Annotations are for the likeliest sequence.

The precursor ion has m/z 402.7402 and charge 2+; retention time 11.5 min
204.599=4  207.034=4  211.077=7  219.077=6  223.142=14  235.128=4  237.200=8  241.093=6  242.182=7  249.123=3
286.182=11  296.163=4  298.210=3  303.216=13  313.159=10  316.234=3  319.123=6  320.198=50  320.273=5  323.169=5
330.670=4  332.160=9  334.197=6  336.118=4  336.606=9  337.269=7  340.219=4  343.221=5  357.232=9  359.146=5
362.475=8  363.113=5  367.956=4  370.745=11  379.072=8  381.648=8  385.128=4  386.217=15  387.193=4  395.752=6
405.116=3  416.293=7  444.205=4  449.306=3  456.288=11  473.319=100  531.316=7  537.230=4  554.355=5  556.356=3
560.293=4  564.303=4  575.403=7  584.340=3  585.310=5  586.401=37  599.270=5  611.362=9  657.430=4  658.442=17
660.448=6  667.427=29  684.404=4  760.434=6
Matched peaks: [(303.216, "y2 +KR"), (416.293, "y3 +I"), (473.319, "y4 +G"), (586.401, "y5 +L"), (657.430, "y6 +A"), (219.077, "b2 +M(ox)A"), (332.160, "b3 +L"), (286.182, "y2-NH3"), (456.288, "y4-NH3")]
Best candidate: M(ox)ALGIKR
Match probability: 98%
Lower-ranked matches: none
Modified residues: oxidation on M1 | Molecular formula: C34H65N11O9S | Precursor error: -3.6 ppm | Bond coverage: 5 of 6 | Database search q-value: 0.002 | Measured neutral mass: 803.466 Da

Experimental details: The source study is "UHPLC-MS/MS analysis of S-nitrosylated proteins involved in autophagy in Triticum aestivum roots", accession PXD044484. The material is from Triticum aestivum. Experimental condition: strain: Kazanskaya Yubileinaya; material: root tips; extract: water-soluble proteins, in-gel trypsin digest of excised gel band. Protein digestion was performed with trypsin. Spectra were acquired on timsTOF Pro 2.